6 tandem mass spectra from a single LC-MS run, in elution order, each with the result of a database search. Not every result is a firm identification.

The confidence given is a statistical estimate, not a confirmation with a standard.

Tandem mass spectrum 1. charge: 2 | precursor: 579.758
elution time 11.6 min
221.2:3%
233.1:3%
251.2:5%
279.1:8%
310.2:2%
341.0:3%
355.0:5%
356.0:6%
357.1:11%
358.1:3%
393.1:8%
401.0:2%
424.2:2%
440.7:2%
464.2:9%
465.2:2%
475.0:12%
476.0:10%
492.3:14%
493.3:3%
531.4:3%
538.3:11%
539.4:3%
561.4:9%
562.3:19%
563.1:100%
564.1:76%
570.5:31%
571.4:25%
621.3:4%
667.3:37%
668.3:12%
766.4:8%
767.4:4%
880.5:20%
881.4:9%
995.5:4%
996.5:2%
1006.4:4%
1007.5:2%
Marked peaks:
- 251.2: a2
- 279.1: b2
- 310.2: y2
- 393.1: b3
- 424.2: y3
- 440.7: y7^2
- 464.2: a4
- 492.3: b4
- 493.3: b4 13C
- 538.3: y4
- 539.4: y4 13C
- 570.5: precursor-H2O^2
- 621.3: b5
- 667.3: y5
- 668.3: y5 13C
- 766.4: y6
- 767.4: y6 13C
- 880.5: y7
- 881.4: y7 13C
Best hit: YDNVENNYK
Match confidence: 99%

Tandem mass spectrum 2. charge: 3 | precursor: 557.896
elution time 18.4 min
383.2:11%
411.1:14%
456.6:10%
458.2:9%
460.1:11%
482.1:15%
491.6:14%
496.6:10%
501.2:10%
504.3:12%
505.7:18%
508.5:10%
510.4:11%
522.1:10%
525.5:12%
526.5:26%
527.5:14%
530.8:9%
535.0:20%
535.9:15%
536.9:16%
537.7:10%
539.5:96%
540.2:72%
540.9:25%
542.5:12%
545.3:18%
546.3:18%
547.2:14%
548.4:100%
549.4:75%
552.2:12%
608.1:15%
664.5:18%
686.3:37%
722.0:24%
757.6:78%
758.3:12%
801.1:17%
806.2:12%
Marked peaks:
- 540.2: b10^2
- 552.2: precursor-H2O^3
- 757.6: y12^2
- 801.1: y13^2
Best hit: ASQGM(ox)TAWTEEEC(cam)R
Match confidence: 98%

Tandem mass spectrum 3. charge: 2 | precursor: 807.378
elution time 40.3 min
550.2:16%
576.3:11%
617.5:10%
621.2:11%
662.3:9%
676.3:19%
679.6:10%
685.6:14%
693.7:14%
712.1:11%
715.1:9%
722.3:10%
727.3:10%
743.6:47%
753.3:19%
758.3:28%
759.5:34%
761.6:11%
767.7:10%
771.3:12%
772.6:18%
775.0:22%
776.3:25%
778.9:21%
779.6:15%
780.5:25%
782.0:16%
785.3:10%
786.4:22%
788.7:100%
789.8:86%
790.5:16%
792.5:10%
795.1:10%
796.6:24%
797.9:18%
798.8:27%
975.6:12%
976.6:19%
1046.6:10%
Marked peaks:
- 550.2: b5-H2O
- 617.5: y5
- 621.2: b6-H2O
- 722.3: b7-H2O
- 975.6: y8
- 1046.6: y9
Best hit: EM(ox)GYAATEQEISLR
Match confidence: 60%

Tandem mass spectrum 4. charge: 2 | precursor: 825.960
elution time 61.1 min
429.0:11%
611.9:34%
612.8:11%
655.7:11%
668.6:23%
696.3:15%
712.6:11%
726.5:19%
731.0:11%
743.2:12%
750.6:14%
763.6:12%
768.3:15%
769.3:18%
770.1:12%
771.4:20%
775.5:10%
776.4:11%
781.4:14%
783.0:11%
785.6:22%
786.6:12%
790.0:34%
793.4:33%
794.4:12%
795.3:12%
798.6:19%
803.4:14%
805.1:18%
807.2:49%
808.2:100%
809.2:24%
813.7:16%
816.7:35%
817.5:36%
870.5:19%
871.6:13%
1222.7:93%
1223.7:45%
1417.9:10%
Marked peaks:
- 611.9: y12^2
- 668.6: y13^2 or b7
- 781.4: b8
- 813.7: y7
- 816.7: precursor-H2O^2
- 870.5: y8
- 871.6: y8 13C
- 1222.7: y12
- 1223.7: y12 13C
- 1417.9: b14 or y14-NH3
Best hit: DTVLPAALGHIDTLSK
Match confidence: 90%

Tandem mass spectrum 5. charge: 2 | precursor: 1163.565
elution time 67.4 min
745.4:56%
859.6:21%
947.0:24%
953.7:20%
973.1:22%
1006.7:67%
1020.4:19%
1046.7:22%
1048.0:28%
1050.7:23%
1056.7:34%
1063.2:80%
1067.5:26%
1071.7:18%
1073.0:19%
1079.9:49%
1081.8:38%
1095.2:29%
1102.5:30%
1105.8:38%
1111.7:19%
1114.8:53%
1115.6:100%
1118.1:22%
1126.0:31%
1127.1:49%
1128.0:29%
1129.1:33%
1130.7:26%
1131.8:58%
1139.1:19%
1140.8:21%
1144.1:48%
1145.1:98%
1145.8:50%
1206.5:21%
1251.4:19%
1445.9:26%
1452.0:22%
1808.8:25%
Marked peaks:
- 745.4: y8
- 859.6: y9
- 1073.0: y21-H2O^2
- 1102.5: y11
- 1111.7: b10
- 1206.5: b11-H2O
- 1445.9: y14
Best hit: YELLGTGFTELNENPGAQSASK
Match confidence: 90%

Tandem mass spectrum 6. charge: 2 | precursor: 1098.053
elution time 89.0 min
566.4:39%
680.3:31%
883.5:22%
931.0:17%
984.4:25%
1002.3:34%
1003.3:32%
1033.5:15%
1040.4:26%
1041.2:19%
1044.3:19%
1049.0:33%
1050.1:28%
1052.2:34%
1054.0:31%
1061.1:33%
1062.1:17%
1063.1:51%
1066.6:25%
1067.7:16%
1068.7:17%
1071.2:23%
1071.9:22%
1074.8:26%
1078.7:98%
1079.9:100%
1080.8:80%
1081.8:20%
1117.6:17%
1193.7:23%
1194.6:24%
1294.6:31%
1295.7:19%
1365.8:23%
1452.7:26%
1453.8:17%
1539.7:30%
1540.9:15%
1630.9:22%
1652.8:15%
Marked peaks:
- 566.4: y4
- 680.3: y5
- 883.5: b10-H2O or y16^2
- 984.4: b11-H2O
- 1002.3: b11
- 1040.4: y20^2
- 1078.7: y9
- 1117.6: b12
- 1193.7: y10
- 1294.6: y11
- 1295.7: y11 13C
- 1365.8: y12
- 1452.7: y13
- 1453.8: y13 13C
- 1539.7: y14
- 1540.9: y14 13C
- 1652.8: y15
Best hit: DGGTVILSSATDPTSLNPFFR
Match confidence: 99%

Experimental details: Tissue enzymatic digestion, serial (ultra)centrifugation, iodixanol density-gradient EV isolation; peptides on Easy-nLC1000 with C18 trap and EASY-Spray column, 90 min gradient, Orbitrap Fusion Lumos, CID ion-trap MS/MS, iodixanol mass excluded. Sample details: organism: Homo sapiens; material: aortic valve tissue extracellular vesicles. The peptides result from digestion with trypsin. The instrument in this experiment was Orbitrap Fusion Lumos; ions were fragmented by CID. The fragment scans are low resolution (about ±0.5 m/z).